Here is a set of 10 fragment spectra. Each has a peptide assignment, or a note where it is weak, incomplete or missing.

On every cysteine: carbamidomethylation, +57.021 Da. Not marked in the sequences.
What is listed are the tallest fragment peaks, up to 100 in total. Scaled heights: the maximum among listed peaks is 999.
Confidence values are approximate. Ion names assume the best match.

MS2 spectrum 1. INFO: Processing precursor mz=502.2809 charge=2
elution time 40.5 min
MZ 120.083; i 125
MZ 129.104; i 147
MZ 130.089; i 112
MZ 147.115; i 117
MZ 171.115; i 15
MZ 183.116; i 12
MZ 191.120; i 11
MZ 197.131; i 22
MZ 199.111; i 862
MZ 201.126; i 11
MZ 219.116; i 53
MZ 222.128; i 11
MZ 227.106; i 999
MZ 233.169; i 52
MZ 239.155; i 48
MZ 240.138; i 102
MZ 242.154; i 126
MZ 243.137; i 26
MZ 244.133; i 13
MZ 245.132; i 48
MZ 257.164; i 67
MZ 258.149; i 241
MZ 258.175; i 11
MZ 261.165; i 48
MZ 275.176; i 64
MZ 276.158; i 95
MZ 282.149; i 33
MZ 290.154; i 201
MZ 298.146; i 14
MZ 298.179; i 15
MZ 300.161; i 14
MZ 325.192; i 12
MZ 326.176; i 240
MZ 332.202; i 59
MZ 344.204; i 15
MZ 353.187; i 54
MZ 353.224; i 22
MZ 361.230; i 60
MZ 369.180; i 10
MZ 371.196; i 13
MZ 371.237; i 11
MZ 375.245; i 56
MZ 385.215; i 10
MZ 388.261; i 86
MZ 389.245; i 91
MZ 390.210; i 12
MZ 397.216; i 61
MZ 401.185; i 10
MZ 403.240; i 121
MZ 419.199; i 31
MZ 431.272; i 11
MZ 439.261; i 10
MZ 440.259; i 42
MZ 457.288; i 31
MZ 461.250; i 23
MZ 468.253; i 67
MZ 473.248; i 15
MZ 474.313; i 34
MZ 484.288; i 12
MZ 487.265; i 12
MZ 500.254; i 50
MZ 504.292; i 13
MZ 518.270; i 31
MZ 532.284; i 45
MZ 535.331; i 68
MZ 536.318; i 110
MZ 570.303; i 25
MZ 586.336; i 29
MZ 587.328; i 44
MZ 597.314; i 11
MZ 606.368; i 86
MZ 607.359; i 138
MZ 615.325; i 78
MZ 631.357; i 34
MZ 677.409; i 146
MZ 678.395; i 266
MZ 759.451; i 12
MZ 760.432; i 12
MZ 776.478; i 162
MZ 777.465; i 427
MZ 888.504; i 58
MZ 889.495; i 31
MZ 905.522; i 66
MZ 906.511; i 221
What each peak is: 147.12 [y1] | 275.18 [y2] | 388.26 [y3] | 535.33 [y4] | 606.37 [y5] | 677.41 [y6] | 776.48 [y7] | 905.52 [y8] | 227.11 [b2] | 326.18 [b3] | 397.22 [b4] | 468.25 [b5] | 615.33 [b6] | 129.10 [y1-H2O] | 130.09 [y1-NH3] | 257.16 [y2-H2O] | 258.15 [y2-NH3] | 371.24 [y3-NH3] | 759.45 [y7-NH3] | 888.50 [y8-NH3] | 597.31 [b6-H2O] | 199.11 [a2] | 298.18 [a3] | 440.26 [a5] | 587.33 [a6] | 171.12 [internal-VA] | 191.12 [internal-AF-CO] | 219.12 [internal-AF] | 233.17 [internal-FL-CO] | 242.15 [internal-LQ] | 261.17 [internal-FL] | 282.15 [internal-EVA-H2O] | 290.15 [internal-AAF] | 300.16 [internal-EVA] | 332.20 [internal-AFL] | 371.20 [internal-EVAA] | 403.24 [internal-AAFL] | 120.08 [immonium F]
What it could be:
#1 PEVAAFLQK picked at isotope +1 (0.50)
#2 PEVAAFLQ[Deamidated]K (0.40)
Either deamidation, or the instrument picked a heavier isotope.
Protein's organism: Homo sapiens
Observed mass: 1002.547 Da (M+1 peak)

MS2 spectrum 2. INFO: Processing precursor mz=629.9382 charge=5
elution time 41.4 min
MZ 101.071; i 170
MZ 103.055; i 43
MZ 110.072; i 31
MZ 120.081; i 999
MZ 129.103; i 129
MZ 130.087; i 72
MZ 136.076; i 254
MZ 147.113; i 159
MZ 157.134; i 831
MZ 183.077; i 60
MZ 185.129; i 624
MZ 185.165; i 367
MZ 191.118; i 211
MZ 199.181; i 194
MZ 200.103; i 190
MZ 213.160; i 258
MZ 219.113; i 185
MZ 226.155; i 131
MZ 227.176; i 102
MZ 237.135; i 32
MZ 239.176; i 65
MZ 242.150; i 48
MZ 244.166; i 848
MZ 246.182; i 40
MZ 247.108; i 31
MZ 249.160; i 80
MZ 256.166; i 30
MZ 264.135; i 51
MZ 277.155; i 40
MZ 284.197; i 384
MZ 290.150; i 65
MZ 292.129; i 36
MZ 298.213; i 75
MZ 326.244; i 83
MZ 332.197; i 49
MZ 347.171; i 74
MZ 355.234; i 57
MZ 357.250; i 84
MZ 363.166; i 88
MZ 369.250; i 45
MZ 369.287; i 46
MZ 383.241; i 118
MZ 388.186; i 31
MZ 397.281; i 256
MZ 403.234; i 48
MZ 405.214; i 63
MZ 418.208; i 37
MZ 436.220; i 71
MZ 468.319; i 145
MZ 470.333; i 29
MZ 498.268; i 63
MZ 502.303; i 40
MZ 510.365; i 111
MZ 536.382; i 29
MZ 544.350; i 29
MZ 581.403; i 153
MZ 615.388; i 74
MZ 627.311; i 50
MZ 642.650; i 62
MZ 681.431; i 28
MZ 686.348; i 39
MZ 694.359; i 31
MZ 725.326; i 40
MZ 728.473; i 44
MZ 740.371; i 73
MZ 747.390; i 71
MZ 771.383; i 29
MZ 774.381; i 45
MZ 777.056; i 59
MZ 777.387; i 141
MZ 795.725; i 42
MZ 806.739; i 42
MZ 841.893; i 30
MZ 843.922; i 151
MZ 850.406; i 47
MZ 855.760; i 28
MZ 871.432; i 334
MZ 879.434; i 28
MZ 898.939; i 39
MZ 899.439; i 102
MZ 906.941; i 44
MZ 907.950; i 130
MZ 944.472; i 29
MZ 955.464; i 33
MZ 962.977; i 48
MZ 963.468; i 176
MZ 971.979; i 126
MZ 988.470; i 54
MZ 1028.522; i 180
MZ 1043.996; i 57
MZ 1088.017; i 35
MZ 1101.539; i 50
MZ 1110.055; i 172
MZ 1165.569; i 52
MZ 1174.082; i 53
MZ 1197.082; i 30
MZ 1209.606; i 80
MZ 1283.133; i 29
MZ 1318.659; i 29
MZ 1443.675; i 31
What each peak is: 843.92 [y14^2] | 907.95 [y15^2] | 971.98 [y16^2] | 1028.52 [y17^2] | 1110.06 [y18^2] | 740.37 [y18^3] | 1174.08 [y19^2] | 1209.61 [y20^2] | 806.74 [y20^3] | 1283.13 [y21^2] | 855.76 [y21^3] | 1318.66 [y22^2] | 879.43 [y22^3] | 185.13 [b2] | 284.20 [b3] | 397.28 [b4] | 510.37 [b5] | 581.40 [b6] | 728.47 [b7] | 898.94 [y15-H2O^2] | 899.44 [y15-NH3^2] | 962.98 [y16-H2O^2] | 963.47 [y16-NH3^2] | 1101.54 [y18-NH3^2] | 1165.57 [y19-NH3^2] | 157.13 [a2] | 369.29 [a4] | 185.17 [internal-LV-CO] | 191.12 [internal-AF-CO] | 199.18 [internal-LI-CO] | 200.10 [internal-AQ] | 213.16 [internal-LV] | 219.11 [internal-AF] | 227.18 [internal-LI] | 237.14 [internal-HV] | 242.15 [internal-LQ] | 249.16 [internal-YL-CO] | 264.14 [internal-QY-CO] | 277.16 [internal-YL] | 290.15 [internal-AFA] | 292.13 [internal-QY] | 298.21 [internal-LIA] | 326.24 [internal-LVL] | 332.20 [internal-IAF] | 347.17 [internal-FAQ] | 363.17 [internal-AQY] | 403.23 [internal-IAFA] | 405.21 [internal-QYL] | 418.21 [internal-AFAQ] | 101.07 [immonium Q] | 110.07 [immonium H] | 120.08 [immonium F] | 136.08 [immonium Y]
What it could be:
#1 ALVLIAFAQYLQQCPFEDHVKLVNEVT (0.90)
Precursor mass error: +7.2 ppm
Protein's organism: Homo sapiens
Observed mass: 3144.655 Da

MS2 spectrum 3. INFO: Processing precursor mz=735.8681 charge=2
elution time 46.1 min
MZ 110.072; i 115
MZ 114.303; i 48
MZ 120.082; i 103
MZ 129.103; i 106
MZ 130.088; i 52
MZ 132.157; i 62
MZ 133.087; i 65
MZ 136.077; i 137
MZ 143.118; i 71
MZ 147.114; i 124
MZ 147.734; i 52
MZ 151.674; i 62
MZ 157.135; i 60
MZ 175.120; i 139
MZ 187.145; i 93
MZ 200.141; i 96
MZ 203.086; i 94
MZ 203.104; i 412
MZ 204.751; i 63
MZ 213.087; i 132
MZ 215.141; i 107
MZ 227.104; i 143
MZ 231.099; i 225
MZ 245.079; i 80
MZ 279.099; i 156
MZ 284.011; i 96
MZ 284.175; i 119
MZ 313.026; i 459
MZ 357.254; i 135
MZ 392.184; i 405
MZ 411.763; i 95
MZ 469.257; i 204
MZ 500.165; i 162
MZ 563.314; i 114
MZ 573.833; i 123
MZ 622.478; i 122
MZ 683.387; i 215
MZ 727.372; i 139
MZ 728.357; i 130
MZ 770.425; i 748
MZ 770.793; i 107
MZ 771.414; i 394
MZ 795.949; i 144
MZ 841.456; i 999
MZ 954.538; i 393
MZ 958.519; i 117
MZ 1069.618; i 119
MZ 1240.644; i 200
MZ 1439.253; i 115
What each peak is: 147.11 [y1] | 284.18 [y2] | 469.26 [y4] | 683.39 [y6] | 770.43 [y7] | 841.46 [y8] | 954.54 [y9] | 563.31 [y11^2] | 1240.64 [y12] | 231.10 [b2] | 129.10 [y1-H2O] | 130.09 [y1-NH3] | 213.09 [b2-H2O] | 500.17 [b5-NH3] | 203.10 [a2] | 187.15 [internal-TL-CO] | 215.14 [internal-TL] | 245.08 [internal-EN[Deamidated]] | 110.07 [immonium H]
What it could be:
#1 TEN[Deamidated]GNLASTLGQHK (0.95)
#2 TENGN[Deamidated]LASTLGQHK (0.05)
These differ only in where the modification sits.
Precursor mass error: +7.2 ppm
Protein's organism: Homo sapiens
Observed mass: 1469.722 Da

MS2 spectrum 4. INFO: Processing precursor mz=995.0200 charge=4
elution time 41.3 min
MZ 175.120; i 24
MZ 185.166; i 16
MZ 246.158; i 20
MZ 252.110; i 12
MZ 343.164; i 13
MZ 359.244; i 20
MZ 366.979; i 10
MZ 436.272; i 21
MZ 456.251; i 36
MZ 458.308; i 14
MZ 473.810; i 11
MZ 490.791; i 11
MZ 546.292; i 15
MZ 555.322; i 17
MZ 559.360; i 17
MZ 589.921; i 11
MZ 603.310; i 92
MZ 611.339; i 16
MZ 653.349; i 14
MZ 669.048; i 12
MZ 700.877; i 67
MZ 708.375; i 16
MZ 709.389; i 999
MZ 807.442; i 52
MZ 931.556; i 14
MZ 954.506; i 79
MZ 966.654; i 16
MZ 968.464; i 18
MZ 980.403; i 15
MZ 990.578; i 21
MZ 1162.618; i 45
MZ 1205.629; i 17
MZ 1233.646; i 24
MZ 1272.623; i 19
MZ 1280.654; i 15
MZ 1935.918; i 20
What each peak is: 175.12 [y1] | 246.16 [y2] | 359.24 [y3] | 458.31 [y4] | 559.36 [y5] | 990.58 [y10] | 1162.62 [y12] | 1233.65 [y13] | 1280.65 [y25^2] | 709.39 [b12^2] | 700.88 [b12-NH3^2] | 343.16 [internal-VQD] | 456.25 [internal-LVQD]
What it could be:
#1 [Carbamyl]-DLKDKYKNIGAKLVQDVANNTNEEAGDGTTTATVLAR (0.60)
Observed mass: 3976.051 Da

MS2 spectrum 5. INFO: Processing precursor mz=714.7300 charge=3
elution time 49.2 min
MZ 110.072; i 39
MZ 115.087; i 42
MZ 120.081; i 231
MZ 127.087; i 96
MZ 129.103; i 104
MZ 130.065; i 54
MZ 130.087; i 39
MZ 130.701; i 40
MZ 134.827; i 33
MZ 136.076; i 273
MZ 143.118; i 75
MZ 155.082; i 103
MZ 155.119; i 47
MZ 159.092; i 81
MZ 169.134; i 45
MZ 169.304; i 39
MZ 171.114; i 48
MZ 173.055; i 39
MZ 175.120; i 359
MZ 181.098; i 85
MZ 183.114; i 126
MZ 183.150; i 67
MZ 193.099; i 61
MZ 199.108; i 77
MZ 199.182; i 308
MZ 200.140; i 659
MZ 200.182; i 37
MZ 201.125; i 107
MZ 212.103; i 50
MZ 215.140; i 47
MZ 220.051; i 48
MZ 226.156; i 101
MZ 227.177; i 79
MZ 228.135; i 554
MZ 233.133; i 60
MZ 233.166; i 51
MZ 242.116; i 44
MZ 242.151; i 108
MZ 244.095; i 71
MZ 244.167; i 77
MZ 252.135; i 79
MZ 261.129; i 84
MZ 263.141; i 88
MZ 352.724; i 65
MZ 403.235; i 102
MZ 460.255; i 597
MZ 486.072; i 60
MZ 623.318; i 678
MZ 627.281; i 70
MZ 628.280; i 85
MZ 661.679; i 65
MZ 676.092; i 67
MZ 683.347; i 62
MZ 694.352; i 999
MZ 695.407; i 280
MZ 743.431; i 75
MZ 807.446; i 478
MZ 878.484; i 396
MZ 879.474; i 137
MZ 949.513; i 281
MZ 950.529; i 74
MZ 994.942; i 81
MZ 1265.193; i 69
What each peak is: 175.12 [y1] | 403.24 [y3] | 460.26 [y4] | 623.32 [y5] | 694.35 [y6] | 807.45 [y7] | 878.48 [y8] | 949.51 [y9] | 127.09 [b2-H2O^2] | 143.12 [internal-GL-CO] | 171.11 [internal-GL] | 199.18 [internal-II-CO] | 200.14 [internal-IN-CO] | 227.18 [internal-II] | 228.14 [internal-IN] | 244.10 [internal-NE] | 136.08 [immonium Y]
What it could be:
#1 [Carbamyl]-KVLPIINEATAAAIAYGLDR (0.90)
Precursor mass error: -7.6 ppm
Protein's organism: Homo sapiens
Observed mass: 2141.168 Da

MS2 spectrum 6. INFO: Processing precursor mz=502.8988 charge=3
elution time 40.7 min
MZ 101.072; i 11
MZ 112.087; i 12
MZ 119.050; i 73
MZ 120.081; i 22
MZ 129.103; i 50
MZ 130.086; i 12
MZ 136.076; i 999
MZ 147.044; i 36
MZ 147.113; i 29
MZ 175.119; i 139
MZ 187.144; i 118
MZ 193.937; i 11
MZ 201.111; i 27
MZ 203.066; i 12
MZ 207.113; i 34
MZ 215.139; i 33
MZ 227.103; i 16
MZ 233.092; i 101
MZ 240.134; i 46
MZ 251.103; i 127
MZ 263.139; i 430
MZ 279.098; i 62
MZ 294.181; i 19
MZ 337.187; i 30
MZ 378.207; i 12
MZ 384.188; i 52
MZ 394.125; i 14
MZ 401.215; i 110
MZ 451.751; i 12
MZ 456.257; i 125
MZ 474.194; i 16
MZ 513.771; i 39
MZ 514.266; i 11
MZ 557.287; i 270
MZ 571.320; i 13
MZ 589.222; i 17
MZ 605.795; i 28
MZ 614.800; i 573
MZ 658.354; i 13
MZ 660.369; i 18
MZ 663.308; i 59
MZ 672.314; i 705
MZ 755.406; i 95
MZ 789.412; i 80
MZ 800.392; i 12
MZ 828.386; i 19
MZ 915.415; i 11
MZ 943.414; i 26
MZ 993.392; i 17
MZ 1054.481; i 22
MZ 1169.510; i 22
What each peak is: 175.12 [y1] | 401.22 [y3] | 201.11 [y3^2] | 571.32 [y5] | 658.35 [y6] | 755.41 [y7] | 378.21 [y7^2] | 456.26 [y8^2] | 513.77 [y9^2] | 557.29 [y10^2] | 614.80 [y11^2] | 672.31 [y12^2] | 279.10 [b2] | 394.13 [b3] | 993.39 [b9] | 384.19 [y3-NH3] | 605.80 [y11-H2O^2] | 663.31 [y12-H2O^2] | 251.10 [a2] | 203.07 [internal-DS] | 227.10 [internal-PE] | 474.19 [internal-DSDR] | 112.09 [immonium R-NH3] | 136.08 [immonium Y]
What it could be:
#1 YDDSDRPSGIPER (0.99)
Precursor mass error: -0.1 ppm
Protein's organism: Homo sapiens
Observed mass: 1505.675 Da

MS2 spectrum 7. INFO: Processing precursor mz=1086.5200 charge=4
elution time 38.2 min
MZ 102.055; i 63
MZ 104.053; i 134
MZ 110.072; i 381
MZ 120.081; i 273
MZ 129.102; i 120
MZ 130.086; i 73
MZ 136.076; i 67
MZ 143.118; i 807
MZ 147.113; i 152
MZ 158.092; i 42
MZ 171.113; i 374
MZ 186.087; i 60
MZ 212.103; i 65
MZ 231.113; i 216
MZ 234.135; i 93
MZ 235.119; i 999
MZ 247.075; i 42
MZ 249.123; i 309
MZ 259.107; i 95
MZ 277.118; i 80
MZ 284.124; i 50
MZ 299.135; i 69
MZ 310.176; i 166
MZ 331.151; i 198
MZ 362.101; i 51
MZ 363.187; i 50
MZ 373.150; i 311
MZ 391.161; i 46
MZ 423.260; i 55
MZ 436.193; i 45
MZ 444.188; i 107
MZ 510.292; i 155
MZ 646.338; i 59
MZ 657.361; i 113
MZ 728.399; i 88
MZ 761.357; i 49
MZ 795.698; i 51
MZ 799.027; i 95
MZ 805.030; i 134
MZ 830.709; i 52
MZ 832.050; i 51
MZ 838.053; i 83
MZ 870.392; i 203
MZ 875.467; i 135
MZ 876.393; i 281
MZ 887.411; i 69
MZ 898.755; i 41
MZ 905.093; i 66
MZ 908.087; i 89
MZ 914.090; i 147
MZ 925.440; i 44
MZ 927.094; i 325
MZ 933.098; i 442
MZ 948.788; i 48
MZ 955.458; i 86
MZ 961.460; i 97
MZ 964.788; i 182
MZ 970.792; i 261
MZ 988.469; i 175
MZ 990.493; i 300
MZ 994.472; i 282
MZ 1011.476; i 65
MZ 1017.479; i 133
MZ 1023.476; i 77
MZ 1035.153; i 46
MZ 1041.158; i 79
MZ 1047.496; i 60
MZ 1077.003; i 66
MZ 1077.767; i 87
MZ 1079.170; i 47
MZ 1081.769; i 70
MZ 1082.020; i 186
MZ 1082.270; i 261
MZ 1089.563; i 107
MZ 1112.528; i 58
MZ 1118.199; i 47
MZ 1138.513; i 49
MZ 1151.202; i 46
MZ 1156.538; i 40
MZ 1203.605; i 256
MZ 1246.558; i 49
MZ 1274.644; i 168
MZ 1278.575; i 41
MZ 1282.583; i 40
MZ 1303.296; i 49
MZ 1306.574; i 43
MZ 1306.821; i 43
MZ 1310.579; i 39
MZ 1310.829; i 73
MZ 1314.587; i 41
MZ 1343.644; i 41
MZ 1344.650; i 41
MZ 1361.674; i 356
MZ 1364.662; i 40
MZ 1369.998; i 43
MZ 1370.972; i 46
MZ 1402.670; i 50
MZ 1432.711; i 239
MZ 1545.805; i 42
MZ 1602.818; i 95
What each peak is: 147.11 [y1] | 310.18 [y2] | 423.26 [y3] | 510.29 [y4] | 657.36 [y5] | 728.40 [y6] | 875.47 [y7] | 990.49 [y8] | 1089.56 [y9] | 1203.61 [y10] | 1274.64 [y11] | 1361.67 [y12] | 1432.71 [y13] | 1545.81 [y14] | 1602.82 [y15] | 1303.30 [y35^3] | 1402.67 [y38^3] | 235.12 [b2] | 436.19 [b4] | 761.36 [b7] | 1314.59 [b23^2] | 1047.50 [b29^3] | 129.10 [y1-H2O] | 130.09 [y1-NH3] | 1344.65 [y12-NH3] | 331.15 [b3-H2O] | 1082.02 [parent-H2O^4] | 1082.27 [parent-NH3^4] | 143.12 [internal-LG-CO] | 158.09 [internal-AN-CO] | 171.11 [internal-LG] | 186.09 [internal-AN] | 212.10 [internal-PN] | 299.14 [internal-PNS] | 102.06 [immonium E] | 110.07 [immonium H] | 120.08 [immonium F] | 136.08 [immonium Y]
What it could be:
#1 HPNSPLDEENLTQEN[Deamidated]QDRGTHVDLGLASANVDFAFSLYK (0.30)
#2 HPNSPLDEENLTQ[Deamidated]ENQDRGTHVDLGLASANVDFAFSLYK (0.20)
#3 HPNSPLDEENLTQENQ[Deamidated]DRGTHVDLGLASANVDFAFSLYK (0.20)
#4 HPNSPLDEENLTQENQDRGTHVDLGLASANVDFAFSLYK picked at isotope +1 (0.15)
Protein's organism: Homo sapiens
Observed mass: 4342.051 Da

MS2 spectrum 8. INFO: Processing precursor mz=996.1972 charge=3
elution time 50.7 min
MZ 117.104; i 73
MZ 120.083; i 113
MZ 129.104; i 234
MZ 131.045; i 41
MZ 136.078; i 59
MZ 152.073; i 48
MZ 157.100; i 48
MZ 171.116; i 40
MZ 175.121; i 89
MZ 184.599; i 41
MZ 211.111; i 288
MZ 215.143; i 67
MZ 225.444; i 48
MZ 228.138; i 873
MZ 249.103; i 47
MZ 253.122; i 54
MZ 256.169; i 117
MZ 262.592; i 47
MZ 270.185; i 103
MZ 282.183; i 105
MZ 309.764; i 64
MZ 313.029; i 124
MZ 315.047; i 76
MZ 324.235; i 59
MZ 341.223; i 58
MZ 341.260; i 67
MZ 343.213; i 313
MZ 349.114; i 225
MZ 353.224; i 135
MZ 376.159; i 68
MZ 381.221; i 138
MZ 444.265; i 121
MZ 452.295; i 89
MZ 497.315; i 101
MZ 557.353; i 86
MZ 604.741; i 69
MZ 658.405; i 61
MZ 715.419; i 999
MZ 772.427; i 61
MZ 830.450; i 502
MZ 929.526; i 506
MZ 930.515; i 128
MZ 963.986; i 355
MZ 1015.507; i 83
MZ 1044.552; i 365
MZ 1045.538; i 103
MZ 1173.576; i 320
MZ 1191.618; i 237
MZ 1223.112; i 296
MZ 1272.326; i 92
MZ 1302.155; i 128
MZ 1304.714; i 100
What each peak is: 175.12 [y1] | 343.21 [y3] | 444.27 [y4] | 557.35 [y5] | 658.41 [y6] | 715.42 [y7] | 830.45 [y8] | 929.53 [y9] | 1044.55 [y10] | 1191.62 [y11] | 1304.71 [y12] | 120.08 [immonium F]
What it could be:
#1 [Carbamyl]-VTAQAARRKERVLCLFDVDGTLTPAR (0.90)
Precursor mass error: -7.8 ppm
Protein's organism: Homo sapiens
Observed mass: 2985.570 Da

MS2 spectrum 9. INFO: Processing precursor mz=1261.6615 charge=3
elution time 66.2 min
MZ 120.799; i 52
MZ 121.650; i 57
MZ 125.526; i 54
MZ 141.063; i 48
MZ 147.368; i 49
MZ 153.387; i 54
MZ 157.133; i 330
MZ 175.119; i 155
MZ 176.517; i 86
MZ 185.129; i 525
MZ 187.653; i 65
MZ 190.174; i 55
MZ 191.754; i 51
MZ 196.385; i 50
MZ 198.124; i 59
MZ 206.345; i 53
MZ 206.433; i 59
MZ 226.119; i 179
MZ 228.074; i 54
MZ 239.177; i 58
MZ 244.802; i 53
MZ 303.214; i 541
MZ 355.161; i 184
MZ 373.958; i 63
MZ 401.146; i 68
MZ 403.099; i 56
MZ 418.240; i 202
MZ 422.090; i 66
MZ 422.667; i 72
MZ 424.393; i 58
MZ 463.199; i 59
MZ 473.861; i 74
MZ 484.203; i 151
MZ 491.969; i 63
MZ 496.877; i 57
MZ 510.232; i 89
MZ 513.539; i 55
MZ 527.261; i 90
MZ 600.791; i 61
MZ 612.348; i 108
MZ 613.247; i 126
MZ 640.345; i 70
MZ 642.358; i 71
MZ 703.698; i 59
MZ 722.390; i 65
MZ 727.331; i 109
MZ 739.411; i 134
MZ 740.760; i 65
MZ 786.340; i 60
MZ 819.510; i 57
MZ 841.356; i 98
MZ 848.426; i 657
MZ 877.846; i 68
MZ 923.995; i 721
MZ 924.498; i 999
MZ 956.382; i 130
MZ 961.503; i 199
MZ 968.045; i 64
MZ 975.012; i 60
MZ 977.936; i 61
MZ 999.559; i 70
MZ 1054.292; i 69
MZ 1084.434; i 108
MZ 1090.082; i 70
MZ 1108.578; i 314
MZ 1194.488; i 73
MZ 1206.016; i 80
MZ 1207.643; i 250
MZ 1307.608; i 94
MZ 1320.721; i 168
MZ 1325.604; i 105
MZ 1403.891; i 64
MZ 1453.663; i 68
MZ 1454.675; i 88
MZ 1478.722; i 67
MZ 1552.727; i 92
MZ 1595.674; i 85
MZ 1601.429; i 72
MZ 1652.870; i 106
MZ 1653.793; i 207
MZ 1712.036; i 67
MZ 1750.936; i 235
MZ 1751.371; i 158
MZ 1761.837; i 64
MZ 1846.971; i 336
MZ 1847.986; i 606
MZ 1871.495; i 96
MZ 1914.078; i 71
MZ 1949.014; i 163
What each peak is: 175.12 [y1] | 303.21 [y2] | 418.24 [y3] | 848.43 [y7] | 961.50 [y8] | 1108.58 [y9] | 1207.64 [y10] | 1320.72 [y11] | 1652.87 [y14] | 1846.97 [y16] | 924.00 [y16^2] | 185.13 [b2] | 157.13 [a2] | 198.12 [internal-PQ-CO] | 226.12 [internal-PQ] | 355.16 [internal-PQE] | 484.20 [internal-PQEE] | 527.26 [internal-PPGFQ] | 613.25 [internal-PQEEE] | 640.35 [internal-PPGFQL] | 642.36 [internal-PGFQLV] | 924.50 [y16^2 13C] | 1847.99 [y16 13C]
What it could be:
#1 ALVPQEEELDDQKIQVTPPGFQLVFLPFADDKR (0.90)
Precursor mass error: +1.6 ppm
Protein's organism: Homo sapiens
Observed mass: 3781.963 Da

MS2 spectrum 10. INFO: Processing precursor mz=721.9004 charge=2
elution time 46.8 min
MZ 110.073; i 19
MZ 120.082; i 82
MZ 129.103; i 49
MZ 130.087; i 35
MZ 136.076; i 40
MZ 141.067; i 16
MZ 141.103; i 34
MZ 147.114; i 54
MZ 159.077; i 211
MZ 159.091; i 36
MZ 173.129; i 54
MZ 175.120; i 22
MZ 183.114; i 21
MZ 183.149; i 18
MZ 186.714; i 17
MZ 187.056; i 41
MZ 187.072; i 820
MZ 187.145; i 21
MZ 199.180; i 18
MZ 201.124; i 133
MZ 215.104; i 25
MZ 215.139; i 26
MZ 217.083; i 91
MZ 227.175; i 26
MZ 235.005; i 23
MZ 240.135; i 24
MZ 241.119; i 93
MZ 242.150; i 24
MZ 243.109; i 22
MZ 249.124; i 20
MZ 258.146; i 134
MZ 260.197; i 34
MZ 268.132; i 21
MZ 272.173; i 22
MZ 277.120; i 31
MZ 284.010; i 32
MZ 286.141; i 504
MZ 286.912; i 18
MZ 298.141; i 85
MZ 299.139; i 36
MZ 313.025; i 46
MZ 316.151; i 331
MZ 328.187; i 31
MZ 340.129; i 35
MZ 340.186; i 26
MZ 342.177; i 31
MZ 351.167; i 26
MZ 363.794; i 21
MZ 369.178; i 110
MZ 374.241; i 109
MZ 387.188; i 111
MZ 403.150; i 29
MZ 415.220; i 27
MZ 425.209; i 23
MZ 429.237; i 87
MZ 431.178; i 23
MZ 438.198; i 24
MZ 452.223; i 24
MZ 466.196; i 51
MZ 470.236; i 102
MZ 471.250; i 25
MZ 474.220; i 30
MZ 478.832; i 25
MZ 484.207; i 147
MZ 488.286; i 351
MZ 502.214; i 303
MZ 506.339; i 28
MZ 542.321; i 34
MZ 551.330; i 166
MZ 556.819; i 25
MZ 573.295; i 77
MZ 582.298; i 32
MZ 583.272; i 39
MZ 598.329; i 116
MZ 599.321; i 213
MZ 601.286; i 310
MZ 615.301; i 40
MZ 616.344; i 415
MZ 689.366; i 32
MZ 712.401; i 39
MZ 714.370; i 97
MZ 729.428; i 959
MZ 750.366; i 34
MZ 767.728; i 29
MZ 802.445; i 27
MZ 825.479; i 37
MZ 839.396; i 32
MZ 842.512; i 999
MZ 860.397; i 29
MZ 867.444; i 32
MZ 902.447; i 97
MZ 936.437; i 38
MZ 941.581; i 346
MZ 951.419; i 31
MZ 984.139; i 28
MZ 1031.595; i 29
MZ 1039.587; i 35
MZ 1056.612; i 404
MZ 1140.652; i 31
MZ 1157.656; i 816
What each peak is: 147.11 [y1] | 260.20 [y2] | 374.24 [y3] | 488.29 [y4] | 616.34 [y5] | 729.43 [y6] | 842.51 [y7] | 941.58 [y8] | 1056.61 [y9] | 1157.66 [y10] | 187.07 [b2] | 286.14 [b3] | 387.19 [b4] | 502.21 [b5] | 601.29 [b6] | 714.37 [b7] | 129.10 [y1-H2O] | 130.09 [y1-NH3] | 599.32 [y5-NH3] | 712.40 [y6-NH3] | 825.48 [y7-NH3] | 1039.59 [y9-NH3] | 268.13 [b3-H2O] | 369.18 [b4-H2O] | 484.21 [b5-H2O] | 583.27 [b6-H2O] | 159.08 [a2] | 258.15 [a3] | 474.22 [a5] | 173.13 [internal-VT-CO] | 183.11 [internal-VT-H2O] | 199.18 [internal-II-CO] | 201.12 [internal-VT] | 215.10 [internal-DV] | 217.08 [internal-TD] | 227.18 [internal-II] | 242.15 [internal-IQ] | 243.11 [internal-QN] | 298.14 [internal-VTD-H2O] | 316.15 [internal-VTD] | 328.19 [internal-DVI] | 342.18 [internal-NNL] | 415.22 [internal-VTDV] | 429.24 [internal-TDVI] | 470.24 [internal-IQNN]
What it could be:
#1 DAVTDVIIQNNLK (0.99)
Precursor mass error: +5.9 ppm
Protein's organism: Homo sapiens
Observed mass: 1441.786 Da

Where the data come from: The sample was taken from Homo sapiens. Fragmentation = HCD.